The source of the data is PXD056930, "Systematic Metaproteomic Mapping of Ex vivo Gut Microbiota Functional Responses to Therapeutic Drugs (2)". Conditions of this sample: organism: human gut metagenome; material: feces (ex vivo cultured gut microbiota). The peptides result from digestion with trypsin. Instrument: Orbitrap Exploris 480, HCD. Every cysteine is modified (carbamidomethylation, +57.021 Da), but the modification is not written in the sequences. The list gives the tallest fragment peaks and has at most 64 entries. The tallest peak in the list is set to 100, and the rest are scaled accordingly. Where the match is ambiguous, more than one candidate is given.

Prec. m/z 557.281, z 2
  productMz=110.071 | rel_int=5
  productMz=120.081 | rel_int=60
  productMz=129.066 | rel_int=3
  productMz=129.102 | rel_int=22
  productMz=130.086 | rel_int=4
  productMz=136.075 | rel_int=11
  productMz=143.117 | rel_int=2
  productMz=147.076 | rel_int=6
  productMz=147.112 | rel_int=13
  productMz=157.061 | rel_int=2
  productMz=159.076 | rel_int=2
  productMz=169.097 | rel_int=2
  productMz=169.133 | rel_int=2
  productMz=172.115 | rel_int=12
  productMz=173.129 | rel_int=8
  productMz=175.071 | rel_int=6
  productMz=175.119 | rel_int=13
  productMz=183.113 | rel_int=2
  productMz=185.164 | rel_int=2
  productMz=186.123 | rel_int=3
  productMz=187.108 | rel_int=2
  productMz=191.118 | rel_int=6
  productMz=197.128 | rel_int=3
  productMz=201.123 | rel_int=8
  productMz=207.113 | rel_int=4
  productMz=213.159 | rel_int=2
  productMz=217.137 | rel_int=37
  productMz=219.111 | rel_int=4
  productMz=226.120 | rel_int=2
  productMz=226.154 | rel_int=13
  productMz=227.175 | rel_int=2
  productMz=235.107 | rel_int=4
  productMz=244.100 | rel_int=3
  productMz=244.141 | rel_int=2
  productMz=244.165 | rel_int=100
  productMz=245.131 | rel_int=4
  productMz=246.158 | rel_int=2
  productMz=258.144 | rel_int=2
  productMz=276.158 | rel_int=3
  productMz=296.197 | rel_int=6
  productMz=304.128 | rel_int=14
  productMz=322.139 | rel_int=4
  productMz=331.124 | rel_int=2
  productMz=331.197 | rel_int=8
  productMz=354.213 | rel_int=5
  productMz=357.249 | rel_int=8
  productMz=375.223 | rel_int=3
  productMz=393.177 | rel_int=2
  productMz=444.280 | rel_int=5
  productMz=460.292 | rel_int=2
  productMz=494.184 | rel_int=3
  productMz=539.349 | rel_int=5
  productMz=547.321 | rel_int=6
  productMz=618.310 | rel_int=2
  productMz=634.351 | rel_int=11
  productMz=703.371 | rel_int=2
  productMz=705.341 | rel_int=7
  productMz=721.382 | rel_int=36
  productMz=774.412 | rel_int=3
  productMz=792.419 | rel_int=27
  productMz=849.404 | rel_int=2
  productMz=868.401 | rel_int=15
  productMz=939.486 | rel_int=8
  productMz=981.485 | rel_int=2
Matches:
#1 SSFASSSTLAR (99%)
PTMs: none
Formula: C46H76N14O18
Order not shown by the fragments: T8-L9
Peak annotations: y1 = 175.119; y2 = 246.158; y4 = 460.292; y5 = 547.321; y6 = 634.351; y7 = 721.382; y8 = 792.419; y9 = 939.486; b2 = 175.071; b3 = 322.139; b4 = 393.177; b9 = 868.401; y7-H2O = 703.371; y8-H2O = 774.412; b2-H2O = 157.061; b3-H2O = 304.128; a2 = 147.076; immonium F = 120.081